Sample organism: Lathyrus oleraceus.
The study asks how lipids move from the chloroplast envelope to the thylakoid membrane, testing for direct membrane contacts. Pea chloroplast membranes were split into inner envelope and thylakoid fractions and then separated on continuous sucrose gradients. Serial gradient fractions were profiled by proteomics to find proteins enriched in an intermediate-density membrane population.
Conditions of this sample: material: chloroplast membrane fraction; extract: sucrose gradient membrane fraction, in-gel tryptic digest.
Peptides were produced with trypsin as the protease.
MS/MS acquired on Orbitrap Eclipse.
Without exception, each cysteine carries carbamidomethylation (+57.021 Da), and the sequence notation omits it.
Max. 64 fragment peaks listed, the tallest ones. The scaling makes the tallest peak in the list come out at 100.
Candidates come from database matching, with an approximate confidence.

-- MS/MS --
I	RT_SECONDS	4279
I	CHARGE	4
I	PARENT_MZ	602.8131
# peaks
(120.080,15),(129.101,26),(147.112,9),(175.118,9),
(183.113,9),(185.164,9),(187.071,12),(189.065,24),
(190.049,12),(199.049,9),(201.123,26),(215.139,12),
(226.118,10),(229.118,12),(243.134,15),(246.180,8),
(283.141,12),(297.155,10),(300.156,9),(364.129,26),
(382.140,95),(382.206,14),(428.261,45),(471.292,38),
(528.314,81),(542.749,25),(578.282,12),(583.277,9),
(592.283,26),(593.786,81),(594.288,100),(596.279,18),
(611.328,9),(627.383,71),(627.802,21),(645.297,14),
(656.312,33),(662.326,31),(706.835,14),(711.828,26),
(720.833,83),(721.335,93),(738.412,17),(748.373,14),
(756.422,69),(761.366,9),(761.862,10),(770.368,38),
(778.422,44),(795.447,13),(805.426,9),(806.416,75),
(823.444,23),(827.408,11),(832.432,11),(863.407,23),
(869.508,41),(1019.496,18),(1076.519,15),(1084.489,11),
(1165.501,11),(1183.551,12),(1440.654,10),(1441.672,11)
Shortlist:
* KFPHTPCTDVAGEVLEVGPQVK - 99%
Modifications: only the fixed ones
Formula: C107H170N28O33S
Calculated mass: 2407.2206 Da
Precursor mass error: +1.1 ppm
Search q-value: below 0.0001
Species: Pisum sativum
Neutral mass: 2407.223 Da
Order taken from the database: K1-T5, P6-D9, P19-Q20
Assignments:
147.112: y1
246.180: y2
471.292: y4
528.314: y5
627.383: y6
756.422: y7
869.508: y8
611.328: b5
1084.489: b9
542.749: b9++
1183.551: b10
592.283: b10++
627.802: b11++
656.312: b12++
1440.654: b13
720.833: b13++
770.368: b14++
129.101: y1-H2O
738.412: y7-H2O
583.277: b10-H2O++
711.828: b13-H2O++
761.366: b14-H2O++
761.862: b14-NH3++
283.141: int GPQ
382.206: int VGPQ
120.080: imm. F
721.335: b13++ M+1